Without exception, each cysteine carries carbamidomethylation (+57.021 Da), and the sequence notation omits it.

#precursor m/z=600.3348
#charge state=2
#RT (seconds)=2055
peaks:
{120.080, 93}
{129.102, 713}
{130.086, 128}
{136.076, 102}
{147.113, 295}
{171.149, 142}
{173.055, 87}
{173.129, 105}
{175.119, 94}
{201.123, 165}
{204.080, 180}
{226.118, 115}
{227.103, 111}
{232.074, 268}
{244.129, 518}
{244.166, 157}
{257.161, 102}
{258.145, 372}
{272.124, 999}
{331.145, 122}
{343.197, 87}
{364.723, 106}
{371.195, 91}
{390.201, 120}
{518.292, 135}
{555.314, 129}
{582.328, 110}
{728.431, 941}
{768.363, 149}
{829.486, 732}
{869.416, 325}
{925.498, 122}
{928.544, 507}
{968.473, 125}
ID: DGVVTPIKDQK
P(correct): 0.99
Formula: C52H90N14O18 | Calculated mass: 1198.6558 Da | Mass error: -0.6 ppm | Intensity explained: 75% | Backbone bonds with an ion: 8 of 10 | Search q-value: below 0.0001 | Residues whose order the peaks leave open: D1-G2, P6-I7
Fragment matches: [(129.102, "y1-18"), (130.086, "y1-17"), (147.113, "y1"), (173.055, "b2"), (173.129, "internal VT-28"), (201.123, "internal VT"), (244.129, "a3"), (257.161, "y2-18"), (258.145, "y2-17"), (272.124, "b3"), (343.197, "a4"), (364.723, "y6^2"), (371.195, "b4"), (390.201, "y3"), (518.292, "y4"), (582.328, "internal PIKDQ"), (728.431, "y6"), (829.486, "y7"), (925.498, "b9"), (928.544, "y8")]

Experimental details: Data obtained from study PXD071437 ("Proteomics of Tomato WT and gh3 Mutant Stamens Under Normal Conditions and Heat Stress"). Species sampled: Solanum lycopersicum. Sample conditions: strain: Micro-Tom; material: stamens from 10 mm floral buds. Digestion: trypsin. The instrument was Q Exactive.